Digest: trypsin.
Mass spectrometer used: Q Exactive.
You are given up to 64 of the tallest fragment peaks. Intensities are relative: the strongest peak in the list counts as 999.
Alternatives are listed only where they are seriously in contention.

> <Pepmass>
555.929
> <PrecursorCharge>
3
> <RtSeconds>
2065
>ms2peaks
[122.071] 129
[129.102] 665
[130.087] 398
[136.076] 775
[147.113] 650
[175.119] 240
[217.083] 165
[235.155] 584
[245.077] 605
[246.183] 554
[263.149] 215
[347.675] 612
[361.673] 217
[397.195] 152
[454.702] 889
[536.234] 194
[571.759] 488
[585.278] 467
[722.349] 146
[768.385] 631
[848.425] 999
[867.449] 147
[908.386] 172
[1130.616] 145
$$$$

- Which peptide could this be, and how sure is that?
  (-17.03)-QYRPGHADYAYDVK
P(correct): 0.99

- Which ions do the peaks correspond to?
  - y1, 147.113
- y2, 246.183
- b5, 585.278
- b6, 722.349
- b6^2+, 361.673
- b7^2+, 397.195
- b8, 908.386
- b8^2+, 454.702
- b9^2+, 536.234
- b10^2+, 571.759
- y1-H2O, 129.102
- y1-NH3, 130.087
- immonium Y, 136.076

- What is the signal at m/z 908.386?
  m/z 908.386 is due to b8, that is, the first 8 residues (QYRPGHAD), charge 1+.